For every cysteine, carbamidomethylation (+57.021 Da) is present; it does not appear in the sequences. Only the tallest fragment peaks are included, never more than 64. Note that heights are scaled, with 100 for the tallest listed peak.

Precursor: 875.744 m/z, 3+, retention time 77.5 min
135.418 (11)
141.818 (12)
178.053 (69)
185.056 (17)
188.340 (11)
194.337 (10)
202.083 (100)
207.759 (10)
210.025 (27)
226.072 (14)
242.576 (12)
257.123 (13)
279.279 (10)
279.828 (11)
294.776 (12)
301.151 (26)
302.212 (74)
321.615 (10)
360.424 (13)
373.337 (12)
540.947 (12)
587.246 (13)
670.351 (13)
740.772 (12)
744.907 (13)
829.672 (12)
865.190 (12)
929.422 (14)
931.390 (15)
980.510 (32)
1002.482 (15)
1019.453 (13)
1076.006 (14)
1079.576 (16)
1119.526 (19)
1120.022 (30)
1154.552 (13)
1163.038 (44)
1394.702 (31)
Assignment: SNVSSFVDEHEPSMVSSSCISVIK
Assignment confidence: probable, 90%
Not ruled out: none close
Theoretical neutral mass: 2624.2098 Da
Backbone bonds with an ion: 8 of 23
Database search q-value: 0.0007
Protein match: Nuclear factor interleukin-3-regulated protein (NFIL3, Q16649)
Position in protein: 157-180
Peaks accounted for: 980.510 (y9), 1079.576 (y10), 1394.702 (y13), 1002.482 (y18 2+), 1076.006 (y19 2+), 1119.526 (y20 2+), 1163.038 (y21 2+), 202.083 (b2), 301.151 (b3), 185.056 (b2-NH3), 1120.022 (y20 2+ isotope)

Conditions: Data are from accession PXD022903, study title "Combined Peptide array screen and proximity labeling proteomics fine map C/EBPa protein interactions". The material is from Homo sapiens. Sample details: strain: NB4; material: cells; extract: neutravidin pulldown of biotinylated proteins; method: BioID, label-free DDA, Q Exactive HF-X. Enzyme used for proteolysis: trypsin. MS2 fragmentation method: HCD.